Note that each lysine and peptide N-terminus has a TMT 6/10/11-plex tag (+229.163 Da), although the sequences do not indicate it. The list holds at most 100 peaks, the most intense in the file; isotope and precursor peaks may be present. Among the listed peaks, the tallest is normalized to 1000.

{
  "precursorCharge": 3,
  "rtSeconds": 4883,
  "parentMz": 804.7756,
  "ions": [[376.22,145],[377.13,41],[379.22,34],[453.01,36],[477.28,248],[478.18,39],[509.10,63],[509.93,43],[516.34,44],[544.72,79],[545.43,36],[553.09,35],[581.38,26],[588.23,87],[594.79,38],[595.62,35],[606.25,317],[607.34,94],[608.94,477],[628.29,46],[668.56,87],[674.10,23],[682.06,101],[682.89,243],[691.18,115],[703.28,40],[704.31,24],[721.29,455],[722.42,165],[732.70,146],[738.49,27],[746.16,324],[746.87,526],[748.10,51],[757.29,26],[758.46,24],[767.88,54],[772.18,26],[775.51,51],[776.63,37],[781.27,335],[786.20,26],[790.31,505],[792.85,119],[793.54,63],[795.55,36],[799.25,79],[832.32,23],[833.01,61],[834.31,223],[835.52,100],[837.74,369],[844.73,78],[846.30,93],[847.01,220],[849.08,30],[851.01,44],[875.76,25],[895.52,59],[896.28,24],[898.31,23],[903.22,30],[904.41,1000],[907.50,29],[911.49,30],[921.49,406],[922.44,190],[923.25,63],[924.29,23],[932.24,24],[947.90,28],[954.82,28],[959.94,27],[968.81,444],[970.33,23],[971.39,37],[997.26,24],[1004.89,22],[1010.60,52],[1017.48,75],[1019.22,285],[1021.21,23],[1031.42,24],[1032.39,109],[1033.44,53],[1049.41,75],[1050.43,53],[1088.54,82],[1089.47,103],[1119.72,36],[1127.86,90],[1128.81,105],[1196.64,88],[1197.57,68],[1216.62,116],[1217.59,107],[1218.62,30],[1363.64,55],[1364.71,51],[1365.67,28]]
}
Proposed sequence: RIEEFLAQFQSLDETK (confident)
Mods: only the fixed ones
Molecular formula: C103[13C]8H176N24[15N]2O33
Theoretical neutral mass: 2411.3102 Da
Cleavages seen: 13 of 15
Species: Homo sapiens
Neutral mass: 2411.305 Da
Peak labels: 904.41 [b5], 746.87 [b10 2+], 790.31 [b11 2+], 608.94 [b8 2+], 721.29 [y4], 968.81 [b14 2+], 921.49 [y6], 606.25 [y3], 1019.22 [b15 2+], 477.28 [y2], 834.31 [y5], 922.44 [y6 isotope], 722.42 [y4 isotope], 376.22 [y1], 1216.62 [b8], 1032.39 [y7-NH3], 1217.59 [b8 isotope], 607.34 [y3 isotope], 846.30 [b12 2+], 1196.64 [y8], 588.23 [y3-H2O], 1088.54 [b7], 1049.41 [y7], 1017.48 [b6], 1197.57 [y8 isotope], 1363.64 [b9], 1033.44 [y7-NH3 isotope], 1050.43 [y7 isotope], 1364.71 [b9 isotope], 628.29 [b3], 377.13 [y1 isotope], 703.28 [y4-H2O], 478.18 [y2 isotope], 757.29 [b4]

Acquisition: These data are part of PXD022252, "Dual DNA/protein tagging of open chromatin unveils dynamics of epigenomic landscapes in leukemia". Organism of origin: Homo sapiens. Sample conditions: material: nuclear lysate; extract: streptavidin enrichment of biotin-tagged chromatin proteins. The protein sample was treated with trypsin for digestion. Acquired on LTQ Orbitrap with CID. Expect fragment mass errors of up to 0.5 m/z.